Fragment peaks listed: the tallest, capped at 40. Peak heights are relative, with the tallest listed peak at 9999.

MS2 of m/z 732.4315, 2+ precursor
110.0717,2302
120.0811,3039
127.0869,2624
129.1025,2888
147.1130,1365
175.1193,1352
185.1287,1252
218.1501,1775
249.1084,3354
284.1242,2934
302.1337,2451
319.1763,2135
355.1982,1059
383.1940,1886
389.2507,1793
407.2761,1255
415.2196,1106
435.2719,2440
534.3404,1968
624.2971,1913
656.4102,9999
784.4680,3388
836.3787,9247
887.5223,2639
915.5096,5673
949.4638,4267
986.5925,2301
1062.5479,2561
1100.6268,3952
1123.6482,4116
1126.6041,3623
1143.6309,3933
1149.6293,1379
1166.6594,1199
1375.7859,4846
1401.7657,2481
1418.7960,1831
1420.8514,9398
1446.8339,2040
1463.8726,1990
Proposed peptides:
1. ALLHVAK[+43.0058]VIEEAK | 0.55
Neutral mass: 1462.848 Da
Fragment assignments: 147.1130 y1, 218.1501 y2, 1166.6594 y10, 185.1287 b2, 435.2719 b4, 534.3404 b5, 129.1025 y1-H2O, 1149.6293 y10-NH3, 1375.7859 y12-NH3, 407.2761 a4, 110.0717 immonium H

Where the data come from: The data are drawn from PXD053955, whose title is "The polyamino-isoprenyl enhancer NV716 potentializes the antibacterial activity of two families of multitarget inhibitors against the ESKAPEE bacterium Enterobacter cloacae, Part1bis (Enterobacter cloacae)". The sample analysed here came from Enterobacter cloacae. Digestion enzyme: trypsin. Mass spectrometer: Q Exactive Plus. Peaks come from MaxQuant's processed lists, in which most multiply charged fragments are given as 1+.